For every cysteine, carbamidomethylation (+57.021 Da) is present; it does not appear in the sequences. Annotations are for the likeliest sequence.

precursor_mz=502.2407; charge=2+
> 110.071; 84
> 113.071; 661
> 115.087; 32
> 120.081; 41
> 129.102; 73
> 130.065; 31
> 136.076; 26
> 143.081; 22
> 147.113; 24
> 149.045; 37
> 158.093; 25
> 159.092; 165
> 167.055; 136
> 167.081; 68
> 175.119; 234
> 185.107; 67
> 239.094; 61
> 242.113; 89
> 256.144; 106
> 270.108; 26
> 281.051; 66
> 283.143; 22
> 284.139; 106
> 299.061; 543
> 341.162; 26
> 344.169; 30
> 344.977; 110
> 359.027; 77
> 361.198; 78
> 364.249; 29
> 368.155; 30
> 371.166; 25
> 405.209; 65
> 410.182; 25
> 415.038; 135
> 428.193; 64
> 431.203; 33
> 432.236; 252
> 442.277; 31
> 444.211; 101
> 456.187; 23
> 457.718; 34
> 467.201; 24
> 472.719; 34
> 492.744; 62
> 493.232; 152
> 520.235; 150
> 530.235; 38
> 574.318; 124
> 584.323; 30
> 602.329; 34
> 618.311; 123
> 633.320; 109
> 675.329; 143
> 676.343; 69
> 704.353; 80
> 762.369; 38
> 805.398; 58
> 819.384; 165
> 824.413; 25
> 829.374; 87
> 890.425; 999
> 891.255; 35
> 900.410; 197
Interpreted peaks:
175.119	y1 +R
361.198	y2 +W
432.236	y3 +A
618.311	y4 +W
675.329	y5 +G
762.369	y6 +S
819.384	y7 +G
890.425	y8 +A
242.113	b3 +(+42.01)-AAG
829.374	b8
158.093	y1-NH3
344.169	y2-NH3
167.081	b2-H2O
368.155	b5-H2O
493.232	precursor-H2O++
159.092	W immonium
Best candidate: (+42.01)-AAGSGWAWR
Est. probability: 0.99
Other possibilities: n/a
Formula: C46H62N14O12 | Theoretical neutral mass: 1002.4672 Da | Share of listed intensity explained: 40% | Cleavages seen: 8 of 8 | From protein: Kelch domain-containing protein 9 (KLHDC9, Q8NEP7) | Residues: 10-18 | Organism: Homo sapiens | Neutral mass: 1002.467 Da

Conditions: The sample material stems from Homo sapiens. The sample was digested using trypsin. Precursors were fragmented using HCD.